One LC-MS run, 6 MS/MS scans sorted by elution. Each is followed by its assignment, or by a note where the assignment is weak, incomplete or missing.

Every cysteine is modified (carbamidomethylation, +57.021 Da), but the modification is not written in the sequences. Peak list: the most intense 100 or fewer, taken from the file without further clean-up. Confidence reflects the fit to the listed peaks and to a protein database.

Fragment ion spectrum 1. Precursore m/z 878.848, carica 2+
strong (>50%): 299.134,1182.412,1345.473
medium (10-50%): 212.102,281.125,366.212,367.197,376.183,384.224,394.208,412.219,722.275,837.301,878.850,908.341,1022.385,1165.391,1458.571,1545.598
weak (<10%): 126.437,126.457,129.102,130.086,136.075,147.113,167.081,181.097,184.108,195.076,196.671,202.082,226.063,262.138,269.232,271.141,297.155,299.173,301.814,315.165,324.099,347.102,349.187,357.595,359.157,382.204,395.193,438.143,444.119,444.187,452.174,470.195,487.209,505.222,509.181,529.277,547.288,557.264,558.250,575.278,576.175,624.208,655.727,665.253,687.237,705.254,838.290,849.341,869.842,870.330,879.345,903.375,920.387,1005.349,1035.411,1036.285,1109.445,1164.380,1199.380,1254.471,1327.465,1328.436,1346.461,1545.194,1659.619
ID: PNSIYCNADGCENDK
Match confidence: 99%
Molecular formula: C69H105N21O29S2; Explained intensity: 89%; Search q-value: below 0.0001
Ion assignments: y1-H2O 129.102 | y1-NH3 130.086 | imm. Y 136.075 | y1 147.113 | a2 184.108 | b2-NH3 195.076 | internal NS 202.082 | b2 212.102 | y2 262.138 | a3 271.141 | b3-H2O 281.125 | internal NSI-H2O 297.155 | b3 299.134 | internal NSI 315.165 | internal YC 324.099 | internal GCE 347.102 | y3-NH3 359.157 | y3 376.183 | a4 384.224 | b4-H2O 394.208 | b4-NH3 395.193 | b4 412.219 | internal YCN 438.143 | y4-H2O 487.209 | y4 505.222 | internal YCNA 509.181 | a5 547.288 | b5-H2O 557.264 | b5-NH3 558.250 | b5 575.278 | y5 665.253 | y6-NH3 705.254 | y6 722.275 | y7 837.301 | b7 849.341 | precursor-H2O^2+ 869.842 | precursor-NH3^2+ 870.330 | precursor^2+ 878.850 | precursor^2+ isotope 879.345 | b8-NH3 903.375 | y8 908.341 | b8 920.387 | y9-NH3 1005.349 | y9 1022.385 | b9 1035.411 | y10-H2O 1164.380 | y10-NH3 1165.391 | y10 1182.412 | y11-H2O 1327.465 | y11-NH3 1328.436 | y11 1345.473 | y12 1458.571 | y13 1545.598 | y14 1659.619

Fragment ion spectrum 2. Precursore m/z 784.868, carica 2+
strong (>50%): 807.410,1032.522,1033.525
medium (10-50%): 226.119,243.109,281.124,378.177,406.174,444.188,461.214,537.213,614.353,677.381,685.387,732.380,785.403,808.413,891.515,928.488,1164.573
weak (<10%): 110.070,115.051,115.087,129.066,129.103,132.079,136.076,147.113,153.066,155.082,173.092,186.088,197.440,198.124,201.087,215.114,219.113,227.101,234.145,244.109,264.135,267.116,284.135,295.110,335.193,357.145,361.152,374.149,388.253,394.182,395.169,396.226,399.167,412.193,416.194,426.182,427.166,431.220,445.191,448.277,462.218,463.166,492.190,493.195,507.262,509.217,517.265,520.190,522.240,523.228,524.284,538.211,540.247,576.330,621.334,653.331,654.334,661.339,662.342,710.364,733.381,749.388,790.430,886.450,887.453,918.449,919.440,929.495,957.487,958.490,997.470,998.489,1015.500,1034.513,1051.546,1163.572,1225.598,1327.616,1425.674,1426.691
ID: GGQYMPQPGLQQHAG
Match confidence: 99%
Molecular formula: C67H101N21O21S; Explained intensity: 56%; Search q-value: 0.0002
Ion assignments: imm. H 110.070 | b2 115.051 | y2-H2O 129.066 | imm. Y 136.076 | internal PG 155.082 | internal GQ 186.088 | internal PQ-CO 198.124 | a3 215.114 | internal PQ 226.119 | b3 243.109 | internal YM-CO 267.116 | y3 284.135 | internal YM 295.110 | a4 378.177 | y4-H2O 394.182 | y4-NH3 395.169 | internal QPGL 396.226 | b4 406.174 | y4 412.193 | a5 509.217 | b5-NH3 520.190 | y5-NH3 523.228 | internal PGLQQ 524.284 | b5 537.213 | y5 540.247 | internal PQPGLQ 621.334 | y6 653.331 | y6 isotope 654.334 | internal PGLQQH 661.339 | internal PGLQQH isotope 662.342 | y7 710.364 | y8 807.410 | y8 isotope 808.413 | y9-NH3 918.449 | y10-NH3 1015.500 | y10 1032.522 | y10 isotope 1033.525 | y11 1163.572

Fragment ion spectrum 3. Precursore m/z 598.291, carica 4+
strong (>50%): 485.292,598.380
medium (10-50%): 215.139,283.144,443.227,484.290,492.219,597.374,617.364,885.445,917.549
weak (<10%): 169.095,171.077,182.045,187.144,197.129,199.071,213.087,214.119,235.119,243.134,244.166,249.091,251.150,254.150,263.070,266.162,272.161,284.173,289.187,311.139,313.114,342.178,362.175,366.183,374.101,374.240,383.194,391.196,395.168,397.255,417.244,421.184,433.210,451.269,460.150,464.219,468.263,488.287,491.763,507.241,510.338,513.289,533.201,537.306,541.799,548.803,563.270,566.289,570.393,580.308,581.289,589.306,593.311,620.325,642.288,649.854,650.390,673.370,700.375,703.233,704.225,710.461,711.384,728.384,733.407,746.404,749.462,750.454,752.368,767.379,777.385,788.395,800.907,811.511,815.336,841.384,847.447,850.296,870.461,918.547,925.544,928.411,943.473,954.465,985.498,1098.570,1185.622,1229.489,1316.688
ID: PHADAPSNGGSTLSLDHLITGSDK
Match confidence: 90%
Molecular formula: C100H160N30O38; Explained intensity: 9%; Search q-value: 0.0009
Ion assignments: b2 235.119 | b4 421.184 | b5 492.219 | y5 507.241 | y11^2+ 593.311 | y6 620.325 | y12^2+ 649.854 | y13^2+ 700.375 | y7 733.407 | y16^2+ 800.907 | y8 870.461 | y9 985.498 | y10 1098.570 | y11 1185.622

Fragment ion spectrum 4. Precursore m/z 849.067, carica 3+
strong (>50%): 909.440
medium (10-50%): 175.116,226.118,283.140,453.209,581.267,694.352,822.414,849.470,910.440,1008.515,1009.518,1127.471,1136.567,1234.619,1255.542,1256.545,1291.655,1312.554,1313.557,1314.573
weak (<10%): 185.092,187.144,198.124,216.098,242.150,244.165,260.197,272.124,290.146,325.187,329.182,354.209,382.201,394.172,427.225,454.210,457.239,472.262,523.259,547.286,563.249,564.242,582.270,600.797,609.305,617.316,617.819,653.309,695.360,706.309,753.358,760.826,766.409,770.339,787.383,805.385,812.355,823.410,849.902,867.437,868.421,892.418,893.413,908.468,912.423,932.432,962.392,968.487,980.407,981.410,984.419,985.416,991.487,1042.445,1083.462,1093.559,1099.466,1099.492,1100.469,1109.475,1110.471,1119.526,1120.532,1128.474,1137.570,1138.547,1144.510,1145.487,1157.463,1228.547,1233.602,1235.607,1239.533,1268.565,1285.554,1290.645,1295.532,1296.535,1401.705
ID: VGDPFHD(-18.01)ETFQGPQVSQLQYDR
Match confidence: 65%
Other candidates: VGDPFHDET(-18.01)FQGPQVSQLQYDR [10%]; VGDPFHDE(-18.01)TFQGPQVSQLQYDR [10%]
Ion assignments (best match): y1 175.116 | internal PQ-CO 198.124 | internal SQ 216.098 | internal PQ 226.118 | internal QL 242.150 | b3 272.124 | internal QGP 283.140 | y2 290.146 | internal PQV 325.187 | internal SQL 329.182 | y3 453.209 | y3 isotope 454.210 | internal SQLQ 457.239 | y4-H2O 563.249 | b10^2+ 564.242 | y4 581.267 | y4 isotope 582.270 | y10^2+ 617.316 | b6 653.309 | y5 694.352 | y5 isotope 695.360 | b14-NH3^2+ 760.826 | y6-NH3 805.385 | y6 822.414 | y6 isotope 823.410 | y7-NH3 892.418 | y7 909.440 | y7 isotope 910.440 | b9-H2O 962.392 | b9 980.407 | b9 isotope 981.410 | y8-NH3 991.487 | y8 1008.515 | y8 isotope 1009.518 | b10-H2O 1109.475 | y9-NH3 1119.526 | b10 1127.471 | b10 isotope 1128.474 | y9 1136.567 | y9 isotope 1137.570 | y10 1233.602 | b11 1255.542 | b11 isotope 1256.545 | y11 1290.645 | b12-NH3 1295.532 | b12-NH3 isotope 1296.535 | b12 1312.554 | b12 isotope 1313.557

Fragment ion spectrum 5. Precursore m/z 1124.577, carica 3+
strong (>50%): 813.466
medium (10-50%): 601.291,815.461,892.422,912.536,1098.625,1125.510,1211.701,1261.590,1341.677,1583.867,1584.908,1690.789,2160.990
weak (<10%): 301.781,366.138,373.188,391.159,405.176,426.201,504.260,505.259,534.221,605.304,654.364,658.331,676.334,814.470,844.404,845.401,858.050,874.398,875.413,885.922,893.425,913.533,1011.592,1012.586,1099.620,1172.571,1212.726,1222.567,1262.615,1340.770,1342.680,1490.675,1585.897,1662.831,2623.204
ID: LN(-17.03)GVHTASEPQTHAFNTPFQLSVVPPSMLLR
Match confidence: 35%
Ion assignments: b8-H2O^2+ 373.188 | b5 504.260 | b5 isotope 505.259 | b6 605.304 | b7-H2O 658.331 | b7 676.334 | y7 813.466 | y7 isotope 814.470 | b16^2+ 844.404 | b9-H2O 874.398 | b17-H2O^2+ 885.922 | b9 892.422 | b9 isotope 893.425 | y8 912.536 | y8 isotope 913.533 | y9 1011.592 | y10 1098.625 | y10 isotope 1099.620 | b22-NH3^2+ 1172.571 | y11 1211.701 | y14 1583.867 | b20 2160.990

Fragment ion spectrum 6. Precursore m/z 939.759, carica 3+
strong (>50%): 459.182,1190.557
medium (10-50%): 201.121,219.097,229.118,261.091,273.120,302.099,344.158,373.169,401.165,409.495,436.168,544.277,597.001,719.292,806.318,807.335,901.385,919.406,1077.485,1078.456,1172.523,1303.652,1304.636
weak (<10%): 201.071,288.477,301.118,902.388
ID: ASNADPYSITGIIMETCFGAVDDAVEA
Match confidence: 90%
Molecular formula: C120H185N29O45S2; Explained intensity: 76%; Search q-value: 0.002
Ion assignments: internal SI 201.121 | y2 219.097 | internal VE 229.118 | internal ME 261.091 | b3 273.120 | internal DDA 302.099 | b4 344.158 | internal AVDD 401.165 | b5 459.182 | b7 719.292 | b8 806.318 | b9-H2O 901.385 | b9-H2O isotope 902.388 | b9 919.406 | b11 1077.485 | b12 1190.557 | b13 1303.652

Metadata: The sample derives from Sordaria macrospora. Sample conditions: strain: R19027 (wild type); genotype: wild type; genome: PRJNA391581; material: mycelium; time: 7 days; medium: BMM liquid medium; method: trypsin digestion, pH 8. Enzyme: trypsin.